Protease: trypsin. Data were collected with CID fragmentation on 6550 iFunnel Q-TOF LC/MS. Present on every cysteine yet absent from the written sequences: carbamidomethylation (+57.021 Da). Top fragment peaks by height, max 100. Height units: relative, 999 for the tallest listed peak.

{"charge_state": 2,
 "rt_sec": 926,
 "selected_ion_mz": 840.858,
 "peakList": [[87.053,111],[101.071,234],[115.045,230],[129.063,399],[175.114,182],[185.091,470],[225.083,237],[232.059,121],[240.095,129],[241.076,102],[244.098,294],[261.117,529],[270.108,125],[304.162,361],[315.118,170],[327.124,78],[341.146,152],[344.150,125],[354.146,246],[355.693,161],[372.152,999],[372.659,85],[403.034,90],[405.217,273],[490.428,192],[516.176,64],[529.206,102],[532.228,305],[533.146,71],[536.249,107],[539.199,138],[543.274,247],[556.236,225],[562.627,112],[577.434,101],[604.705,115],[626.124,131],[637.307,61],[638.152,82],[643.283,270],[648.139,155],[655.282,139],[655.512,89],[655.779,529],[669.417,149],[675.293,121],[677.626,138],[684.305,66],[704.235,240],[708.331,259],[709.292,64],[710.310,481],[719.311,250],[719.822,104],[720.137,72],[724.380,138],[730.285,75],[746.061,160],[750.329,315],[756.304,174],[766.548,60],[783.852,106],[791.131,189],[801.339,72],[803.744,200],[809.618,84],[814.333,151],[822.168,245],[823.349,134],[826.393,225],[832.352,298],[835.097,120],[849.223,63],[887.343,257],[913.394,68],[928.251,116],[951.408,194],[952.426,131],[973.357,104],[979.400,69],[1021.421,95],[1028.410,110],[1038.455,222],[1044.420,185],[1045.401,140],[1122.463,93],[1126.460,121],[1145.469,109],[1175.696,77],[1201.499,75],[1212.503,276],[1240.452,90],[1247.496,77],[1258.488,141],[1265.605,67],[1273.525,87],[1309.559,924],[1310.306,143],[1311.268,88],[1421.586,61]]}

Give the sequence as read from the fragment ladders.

The precursor at m/z 840.858 with charge 2+ has a neutral mass of 1679.701 Da.

y series, read from the C-terminus, beginning at water plus a proton (19.018):
y2 304.162: +285.144 = possibly E + R, or V + W (order not shown)
y3 405.217: +101.055 = T
y4 536.249: +131.032 = M
y5 637.307: +101.058 = T
y6 708.331: +71.024 = A
y7 823.349: +115.018 = D
y8 951.408: +128.059 = Q
y9 1038.455: +87.047 = S
y11 1212.503: +174.048 = a gap consistent with S + S
y12 1309.559: +97.056 = P
From: last y ion; to: whole peptide (MH+); difference: 371.15 = an unread stretch

Stepping through the b ions from the N-terminus, beginning from a proton (1.007):
b? 372.152: +371.145 = an unread stretch
b? 556.236: +184.084 = possibly P + S (order not shown)
b? 1044.420: +488.184 = an unread stretch
b? 1145.469: +101.049 = T

Across the two ladders, b 556.236 to the complement of y 1212.503: 87.02 = S
Across the two ladders, b 556.236 to the complement of y 1038.455: 87.03 = S

Together the steps give [371.145 Da]PSSSQDATMT[285.144 Da], with each open stretch written as its mass.

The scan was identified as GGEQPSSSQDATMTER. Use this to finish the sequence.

371.145 Da is GGEQ, whose residues add up to 371.144.
285.144 Da is ER, whose residues add up to 285.144.
Total: 1679.706 Da calculated, 1679.701 Da from the precursor.

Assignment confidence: 0.99
Ion assignments:
* 101.071 = Imm-Q
* 304.162 = y2
* 354.146 = b4-18
* 372.152 = b4
* 405.217 = y3
* 536.249 = y4
* 539.199 = b6-17
* 556.236 = b6
* 637.307 = y5
* 655.282 = y12(2+)
* 708.331 = y6
* 710.310 = y13-18(2+)
* 719.311 = y13(2+)
* 783.852 = y14(2+)
* 823.349 = y7
* 832.352 = p-17(2+)
* 951.408 = y8
* 1021.421 = y9-17
* 1038.455 = y9
* 1044.420 = b11
* 1145.469 = b12
* 1212.503 = y11
* 1258.488 = b13-18
* 1309.559 = y12